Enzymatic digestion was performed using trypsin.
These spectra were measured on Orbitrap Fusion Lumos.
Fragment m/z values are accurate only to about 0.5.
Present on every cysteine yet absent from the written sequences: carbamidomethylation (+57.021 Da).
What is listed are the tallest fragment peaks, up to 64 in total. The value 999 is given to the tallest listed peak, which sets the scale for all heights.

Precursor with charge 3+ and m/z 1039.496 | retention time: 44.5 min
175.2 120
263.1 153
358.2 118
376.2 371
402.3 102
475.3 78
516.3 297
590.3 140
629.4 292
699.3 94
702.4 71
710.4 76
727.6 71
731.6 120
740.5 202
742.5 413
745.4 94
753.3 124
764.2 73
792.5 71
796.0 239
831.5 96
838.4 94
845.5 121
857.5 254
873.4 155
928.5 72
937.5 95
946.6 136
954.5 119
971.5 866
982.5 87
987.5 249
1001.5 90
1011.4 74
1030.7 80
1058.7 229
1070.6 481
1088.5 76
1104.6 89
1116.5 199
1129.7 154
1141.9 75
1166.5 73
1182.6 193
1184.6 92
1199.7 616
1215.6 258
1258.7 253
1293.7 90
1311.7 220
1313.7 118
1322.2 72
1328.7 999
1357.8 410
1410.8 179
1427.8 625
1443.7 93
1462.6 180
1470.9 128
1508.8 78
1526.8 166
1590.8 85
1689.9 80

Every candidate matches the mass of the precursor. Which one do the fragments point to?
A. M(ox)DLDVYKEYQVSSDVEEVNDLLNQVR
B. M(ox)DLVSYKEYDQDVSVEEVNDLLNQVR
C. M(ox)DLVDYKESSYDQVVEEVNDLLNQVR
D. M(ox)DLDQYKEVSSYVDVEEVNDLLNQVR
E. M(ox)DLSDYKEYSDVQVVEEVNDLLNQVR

Choose C, M(ox)DLVDYKESSYDQVVEEVNDLLNQVR. Series b and y, matched ions: 20 for A, 19 for B, 27 for C, 18 for D and 22 for E.

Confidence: very high, 99%
Peak labels: 175.2 y1 | 263.1 b2 | 358.2 b3-H2O | 376.2 b3 | 402.3 y3 | 475.3 b4 | 516.3 y4 | 590.3 b5 | 629.4 y5 | 742.5 y6 | 753.3 b6 | 764.2 y13^2 | 796.0 b13^2 | 845.5 b14^2 | 857.5 y7 | 954.5 y8-NH3 | 971.5 y8 | 1001.5 y17-H2O^2 | 1070.6 y9 | 1166.5 b10-H2O | 1182.6 y20^2 or y10-NH3 | 1184.6 b10 | 1199.7 y10 | 1311.7 y11-NH3 | 1328.7 y11 | 1410.8 y12-NH3 | 1427.8 y12 | 1462.6 b12 | 1508.8 y13-H2O | 1526.8 y13 | 1590.8 b13 | 1689.9 b14